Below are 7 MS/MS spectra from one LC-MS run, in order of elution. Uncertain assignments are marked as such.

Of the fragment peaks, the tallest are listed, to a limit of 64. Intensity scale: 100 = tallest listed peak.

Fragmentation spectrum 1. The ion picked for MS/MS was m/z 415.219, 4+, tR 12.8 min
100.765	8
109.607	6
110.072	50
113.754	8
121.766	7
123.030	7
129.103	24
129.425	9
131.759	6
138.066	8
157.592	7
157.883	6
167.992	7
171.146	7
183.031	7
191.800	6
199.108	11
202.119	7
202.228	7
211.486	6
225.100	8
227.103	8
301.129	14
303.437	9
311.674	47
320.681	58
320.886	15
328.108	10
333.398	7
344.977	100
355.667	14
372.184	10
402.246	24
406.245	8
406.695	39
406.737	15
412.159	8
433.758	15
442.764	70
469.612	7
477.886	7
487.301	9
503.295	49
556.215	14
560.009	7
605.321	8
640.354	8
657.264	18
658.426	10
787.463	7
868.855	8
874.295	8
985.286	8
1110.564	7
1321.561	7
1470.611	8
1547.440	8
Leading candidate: HYEGSTVPEK[Carbamidomethyl]KTPK - long shot; alternatively HYEGSTVPEKK[Carbamidomethyl]TPK - long shot
These differ only in where the modification sits.
Labelled peaks, assuming the first:
100.765	8 unknown
109.607	6 unknown
110.072	50 H immonium
113.754	8 unknown
121.766	7 unknown
123.030	7 unknown
129.103	24 y1-18
129.425	9 unknown
131.759	6 unknown
138.066	8 unknown
157.592	7 unknown
157.883	6 unknown
167.992	7 unknown
171.146	7 unknown
183.031	7 unknown
191.800	6 unknown
199.108	11 unknown
202.119	7 unknown
202.228	7 unknown
211.486	6 unknown
225.100	8 unknown
227.103	8 unknown
301.129	14 b2
303.437	9 unknown
311.674	47 unknown
320.681	58 unknown
320.886	15 unknown
328.108	10 unknown
333.398	7 unknown
344.977	100 unknown
355.667	14 unknown
372.184	10 unknown
402.246	24 unknown
406.245	8 unknown
406.695	39 unknown
406.737	15 unknown
412.159	8 b3-18
433.758	15 y7-18^2+
442.764	70 y7^2+
469.612	7 unknown
477.886	7 unknown
487.301	9 unknown
503.295	49 unknown
556.215	14 b5-18
560.009	7 unknown
605.321	8 unknown
640.354	8 unknown
657.264	18 b6-18
658.426	10 y5
787.463	7 y6
868.855	8 unknown
874.295	8 unknown
985.286	8 unknown
1110.564	7 unknown
1321.561	7 unknown
1470.611	8 unknown
1547.440	8 unknown

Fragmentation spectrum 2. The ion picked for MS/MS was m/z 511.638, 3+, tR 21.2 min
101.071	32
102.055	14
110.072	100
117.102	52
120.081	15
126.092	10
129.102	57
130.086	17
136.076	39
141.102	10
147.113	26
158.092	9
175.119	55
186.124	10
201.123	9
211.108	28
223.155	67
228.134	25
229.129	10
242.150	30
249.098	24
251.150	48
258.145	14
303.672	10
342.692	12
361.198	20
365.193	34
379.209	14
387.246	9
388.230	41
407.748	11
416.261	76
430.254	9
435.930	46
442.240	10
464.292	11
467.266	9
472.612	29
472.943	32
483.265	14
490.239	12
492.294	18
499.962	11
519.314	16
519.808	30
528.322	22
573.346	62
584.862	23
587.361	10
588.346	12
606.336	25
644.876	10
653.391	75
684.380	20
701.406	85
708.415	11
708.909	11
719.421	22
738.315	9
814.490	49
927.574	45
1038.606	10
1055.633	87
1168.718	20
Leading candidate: VQHIQLLQK[Carbamidomethyl]NVR - likely
Labelled peaks:
101.071	32 Q immonium
102.055	14 unknown
110.072	100 H immonium
117.102	52 unknown
120.081	15 unknown
126.092	10 unknown
129.102	57 unknown
130.086	17 unknown
136.076	39 unknown
141.102	10 unknown
147.113	26 unknown
158.092	9 y1-17
175.119	55 y1
186.124	10 unknown
201.123	9 unknown
211.108	28 b2-17
223.155	67 internal HI-28
228.134	25 b2
229.129	10 unknown
242.150	30 internal IQ
249.098	24 unknown
251.150	48 internal HI
258.145	14 unknown
303.672	10 b5^2+
342.692	12 y5-17^2+
361.198	20 unknown
365.193	34 b3
379.209	14 internal QHI
387.246	9 unknown
388.230	41 y3
407.748	11 y6^2+
416.261	76 unknown
430.254	9 unknown
435.930	46 y10^3+
442.240	10 unknown
464.292	11 y7^2+
467.266	9 unknown
472.612	29 unknown
472.943	32 unknown
483.265	14 unknown
490.239	12 unknown
492.294	18 internal HIQL
499.962	11 unknown
519.314	16 unknown
519.808	30 y8-17^2+
528.322	22 y8^2+
573.346	62 y4
584.862	23 y9^2+
587.361	10 unknown
588.346	12 unknown
606.336	25 b5
644.876	10 y10-17^2+
653.391	75 y10^2+
684.380	20 y5-17
701.406	85 y5
708.415	11 unknown
708.909	11 y11-17^2+
719.421	22 b6
738.315	9 unknown
814.490	49 y6
927.574	45 y7
1038.606	10 y8-17
1055.633	87 y8
1168.718	20 y9

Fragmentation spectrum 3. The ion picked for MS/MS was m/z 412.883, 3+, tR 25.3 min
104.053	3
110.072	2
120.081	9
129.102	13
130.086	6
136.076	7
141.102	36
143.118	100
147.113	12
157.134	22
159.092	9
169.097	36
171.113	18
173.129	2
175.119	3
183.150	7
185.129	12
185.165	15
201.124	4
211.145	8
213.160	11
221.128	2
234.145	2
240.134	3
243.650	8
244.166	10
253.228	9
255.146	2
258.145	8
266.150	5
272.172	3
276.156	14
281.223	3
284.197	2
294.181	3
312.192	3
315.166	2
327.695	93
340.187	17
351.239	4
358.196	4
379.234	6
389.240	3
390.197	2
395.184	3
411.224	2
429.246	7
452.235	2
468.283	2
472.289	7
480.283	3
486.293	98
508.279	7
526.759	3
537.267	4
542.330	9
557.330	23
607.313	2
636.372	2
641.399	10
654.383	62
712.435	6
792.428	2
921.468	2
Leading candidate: AIMEK[Carbamidomethyl]LEMSK - toss-up
Labelled peaks:
104.053	3 M immonium
110.072	2 unknown
120.081	9 unknown
129.102	13 y1-18
130.086	6 y1-17
136.076	7 unknown
141.102	36 unknown
143.118	100 unknown
147.113	12 y1
157.134	22 a2
159.092	9 unknown
169.097	36 unknown
171.113	18 unknown
173.129	2 unknown
175.119	3 unknown
183.150	7 unknown
185.129	12 b2
185.165	15 unknown
201.124	4 unknown
211.145	8 unknown
213.160	11 unknown
221.128	2 unknown
234.145	2 y2
240.134	3 unknown
243.650	8 unknown
244.166	10 unknown
253.228	9 unknown
255.146	2 unknown
258.145	8 unknown
266.150	5 unknown
272.172	3 unknown
276.156	14 unknown
281.223	3 unknown
284.197	2 unknown
294.181	3 unknown
312.192	3 unknown
315.166	2 unknown
327.695	93 unknown
340.187	17 unknown
351.239	4 unknown
358.196	4 unknown
379.234	6 unknown
389.240	3 unknown
390.197	2 unknown
395.184	3 unknown
411.224	2 unknown
429.246	7 unknown
452.235	2 y7-18^2+
468.283	2 unknown
472.289	7 unknown
480.283	3 unknown
486.293	98 unknown
508.279	7 unknown
526.759	3 y8^2+
537.267	4 unknown
542.330	9 unknown
557.330	23 unknown
607.313	2 y5
636.372	2 unknown
641.399	10 unknown
654.383	62 unknown
712.435	6 unknown
792.428	2 y6
921.468	2 y7

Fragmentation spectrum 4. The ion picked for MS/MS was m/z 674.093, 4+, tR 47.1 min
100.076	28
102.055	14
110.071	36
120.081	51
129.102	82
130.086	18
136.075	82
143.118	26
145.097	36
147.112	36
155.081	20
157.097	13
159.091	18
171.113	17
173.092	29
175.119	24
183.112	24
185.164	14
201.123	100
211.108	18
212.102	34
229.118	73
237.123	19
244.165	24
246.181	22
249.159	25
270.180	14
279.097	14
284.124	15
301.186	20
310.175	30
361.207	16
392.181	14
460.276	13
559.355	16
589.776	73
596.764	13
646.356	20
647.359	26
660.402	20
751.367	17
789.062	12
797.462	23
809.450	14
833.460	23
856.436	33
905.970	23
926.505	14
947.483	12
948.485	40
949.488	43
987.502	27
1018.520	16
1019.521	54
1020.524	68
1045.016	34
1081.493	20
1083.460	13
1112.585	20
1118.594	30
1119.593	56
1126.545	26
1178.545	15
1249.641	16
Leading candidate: ATGVLYDYVNK[Carbamidomethyl]YHWEHTGLTLR - likely
Labelled peaks:
100.076	28 unknown
102.055	14 E immonium
110.071	36 H immonium
120.081	51 unknown
129.102	82 unknown
130.086	18 unknown
136.075	82 Y immonium
143.118	26 unknown
145.097	36 a2
147.112	36 unknown
155.081	20 b2-18
157.097	13 unknown
159.091	18 W immonium
171.113	17 unknown
173.092	29 b2
175.119	24 y1
183.112	24 unknown
185.164	14 unknown
201.123	100 unknown
211.108	18 unknown
212.102	34 b3-18
229.118	73 unknown
237.123	19 unknown
244.165	24 unknown
246.181	22 unknown
249.159	25 unknown
270.180	14 internal GVL
279.097	14 unknown
284.124	15 unknown
301.186	20 unknown
310.175	30 unknown
361.207	16 unknown
392.181	14 internal LYD
460.276	13 unknown
559.355	16 y5
589.776	73 unknown
596.764	13 unknown
646.356	20 unknown
647.359	26 unknown
660.402	20 y6
751.367	17 y17^3+
789.062	12 y18^3+
797.462	23 y7
809.450	14 unknown
833.460	23 unknown
856.436	33 y13^2+
905.970	23 y14^2+
926.505	14 y8
947.483	12 unknown
948.485	40 unknown
949.488	43 unknown
987.502	27 y15^2+
1018.520	16 unknown
1019.521	54 unknown
1020.524	68 unknown
1045.016	34 y16^2+
1081.493	20 unknown
1083.460	13 unknown
1112.585	20 y9
1118.594	30 unknown
1119.593	56 unknown
1126.545	26 y17^2+
1178.545	15 unknown
1249.641	16 y10

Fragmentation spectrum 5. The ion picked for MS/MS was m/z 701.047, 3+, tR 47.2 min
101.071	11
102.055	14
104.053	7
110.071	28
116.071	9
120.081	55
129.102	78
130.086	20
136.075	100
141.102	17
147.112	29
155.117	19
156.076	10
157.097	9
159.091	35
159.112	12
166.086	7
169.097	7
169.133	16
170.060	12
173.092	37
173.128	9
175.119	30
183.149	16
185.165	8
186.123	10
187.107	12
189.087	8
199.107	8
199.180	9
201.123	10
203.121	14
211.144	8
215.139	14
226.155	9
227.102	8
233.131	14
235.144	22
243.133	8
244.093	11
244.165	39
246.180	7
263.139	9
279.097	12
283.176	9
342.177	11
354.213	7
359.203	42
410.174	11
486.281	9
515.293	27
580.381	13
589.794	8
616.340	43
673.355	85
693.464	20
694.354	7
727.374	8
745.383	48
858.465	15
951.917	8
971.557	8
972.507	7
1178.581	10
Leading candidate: APK[Carbamidomethyl]LLIYDASNLETGVPSR - likely
Labelled peaks:
101.071	11 unknown
102.055	14 E immonium
104.053	7 unknown
110.071	28 unknown
116.071	9 unknown
120.081	55 unknown
129.102	78 unknown
130.086	20 unknown
136.075	100 Y immonium
141.102	17 a2
147.112	29 unknown
155.117	19 unknown
156.076	10 unknown
157.097	9 unknown
159.091	35 unknown
159.112	12 unknown
166.086	7 unknown
169.097	7 b2
169.133	16 unknown
170.060	12 unknown
173.092	37 unknown
173.128	9 unknown
175.119	30 y1
183.149	16 unknown
185.165	8 unknown
186.123	10 unknown
187.107	12 unknown
189.087	8 unknown
199.107	8 unknown
199.180	9 unknown
201.123	10 unknown
203.121	14 unknown
211.144	8 unknown
215.139	14 unknown
226.155	9 unknown
227.102	8 unknown
233.131	14 unknown
235.144	22 unknown
243.133	8 unknown
244.093	11 unknown
244.165	39 unknown
246.180	7 unknown
263.139	9 unknown
279.097	12 unknown
283.176	9 unknown
342.177	11 y3-17
354.213	7 b3
359.203	42 y3
410.174	11 unknown
486.281	9 b8^2+
515.293	27 y5
580.381	13 b5
589.794	8 unknown
616.340	43 y6
673.355	85 unknown
693.464	20 b6
694.354	7 unknown
727.374	8 y7-18
745.383	48 y7
858.465	15 y8
951.917	8 unknown
971.557	8 b8
972.507	7 y9
1178.581	10 unknown

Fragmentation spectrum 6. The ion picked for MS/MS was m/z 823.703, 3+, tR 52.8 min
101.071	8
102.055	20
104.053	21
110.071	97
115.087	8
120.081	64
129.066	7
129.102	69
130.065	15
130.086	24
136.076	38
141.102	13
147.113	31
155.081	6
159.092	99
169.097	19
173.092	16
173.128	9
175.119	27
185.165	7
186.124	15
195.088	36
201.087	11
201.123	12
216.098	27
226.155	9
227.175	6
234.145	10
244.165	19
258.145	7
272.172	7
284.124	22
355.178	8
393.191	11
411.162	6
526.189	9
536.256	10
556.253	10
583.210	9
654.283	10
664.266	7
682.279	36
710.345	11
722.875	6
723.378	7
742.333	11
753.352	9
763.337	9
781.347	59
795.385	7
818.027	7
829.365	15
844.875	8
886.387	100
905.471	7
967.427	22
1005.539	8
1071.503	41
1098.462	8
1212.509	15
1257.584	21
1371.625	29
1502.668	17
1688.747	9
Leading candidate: HGTDDGVVWMNWK[Carbamidomethyl]GSWYSMR - very likely
Mods: carbamidomethylation on K13
Order not shown by the fragments: H1-G2, T3-D4, S18-M19
Labelled peaks:
101.071	8 unknown
102.055	20 unknown
104.053	21 M immonium
110.071	97 H immonium
115.087	8 unknown
120.081	64 unknown
129.066	7 unknown
129.102	69 unknown
130.065	15 unknown
130.086	24 unknown
136.076	38 Y immonium
141.102	13 unknown
147.113	31 unknown
155.081	6 unknown
159.092	99 W immonium
169.097	19 unknown
173.092	16 unknown
173.128	9 unknown
175.119	27 y1
185.165	7 unknown
186.124	15 unknown
195.088	36 b2
201.087	11 unknown
201.123	12 unknown
216.098	27 unknown
226.155	9 unknown
227.175	6 unknown
234.145	10 unknown
244.165	19 unknown
258.145	7 unknown
272.172	7 unknown
284.124	22 unknown
355.178	8 unknown
393.191	11 y3
411.162	6 b4
526.189	9 b5
536.256	10 y8^2+
556.253	10 y4
583.210	9 b6
654.283	10 a7
664.266	7 b7-18
682.279	36 b7
710.345	11 unknown
722.875	6 unknown
723.378	7 unknown
742.333	11 y5
753.352	9 a8
763.337	9 b8-18
781.347	59 b8
795.385	7 unknown
818.027	7 precursor-17^3+
829.365	15 y6
844.875	8 y12^2+
886.387	100 y7
905.471	7 unknown
967.427	22 b9
1005.539	8 unknown
1071.503	41 y8
1098.462	8 b10
1212.509	15 b11
1257.584	21 y9
1371.625	29 y10
1502.668	17 y11
1688.747	9 y12

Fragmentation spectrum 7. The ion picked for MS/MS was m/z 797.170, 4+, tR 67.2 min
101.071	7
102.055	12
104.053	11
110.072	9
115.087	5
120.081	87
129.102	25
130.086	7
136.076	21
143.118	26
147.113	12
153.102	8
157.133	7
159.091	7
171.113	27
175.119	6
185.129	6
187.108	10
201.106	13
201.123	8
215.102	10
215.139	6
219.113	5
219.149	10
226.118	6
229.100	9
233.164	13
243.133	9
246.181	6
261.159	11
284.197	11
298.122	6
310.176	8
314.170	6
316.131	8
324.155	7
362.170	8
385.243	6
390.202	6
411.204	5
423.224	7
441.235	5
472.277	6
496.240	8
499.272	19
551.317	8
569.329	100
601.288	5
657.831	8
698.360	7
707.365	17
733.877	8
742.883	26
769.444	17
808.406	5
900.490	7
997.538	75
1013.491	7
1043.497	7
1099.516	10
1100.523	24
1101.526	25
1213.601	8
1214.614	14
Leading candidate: AVLTIDEK[Carbamidomethyl]GTEAAGAMFLEAIPMSIPPEVK - long shot
Labelled peaks:
101.071	7 unknown
102.055	12 E immonium
104.053	11 M immonium
110.072	9 unknown
115.087	5 unknown
120.081	87 F immonium
129.102	25 y1-18
130.086	7 y1-17
136.076	21 unknown
143.118	26 a2
147.113	12 y1
153.102	8 b2-18
157.133	7 internal AI-28
159.091	7 unknown
171.113	27 b2
175.119	6 unknown
185.129	6 internal AI
187.108	10 unknown
201.106	13 internal PM-28
201.123	8 internal SI
215.102	10 unknown
215.139	6 internal LT
219.113	5 unknown
219.149	10 unknown
226.118	6 unknown
229.100	9 internal PM
233.164	13 internal FL-28
243.133	9 internal LE
246.181	6 y2
261.159	11 internal FL
284.197	11 b3
298.122	6 internal PMS-18
310.176	8 unknown
314.170	6 internal LEA
316.131	8 internal PMS
324.155	7 internal PPE
362.170	8 unknown
385.243	6 b4
390.202	6 internal FLE
411.204	5 unknown
423.224	7 internal PPEV
441.235	5 unknown
472.277	6 y4
496.240	8 unknown
499.272	19 y9^2+
551.317	8 y5-18
569.329	100 y5
601.288	5 unknown
657.831	8 unknown
698.360	7 b14-18^2+
707.365	17 b14^2+
733.877	8 b15-18^2+
742.883	26 b15^2+
769.444	17 y7
808.406	5 b16^2+
900.490	7 y8
997.538	75 y9
1013.491	7 unknown
1043.497	7 unknown
1099.516	10 unknown
1100.523	24 unknown
1101.526	25 unknown
1213.601	8 unknown
1214.614	14 b11

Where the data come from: The study covers Homo sapiens and Mycobacterium tuberculosis H37Rv. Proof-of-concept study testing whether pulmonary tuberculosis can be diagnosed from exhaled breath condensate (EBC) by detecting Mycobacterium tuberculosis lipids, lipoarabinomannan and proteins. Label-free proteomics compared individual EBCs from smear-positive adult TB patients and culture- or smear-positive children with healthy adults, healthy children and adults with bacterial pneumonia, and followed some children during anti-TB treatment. Conditions of this sample: material: exhaled breath condensate; extract: total protein, trypsin digest. Protease: trypsin. Data were collected on Q Exactive HF-X.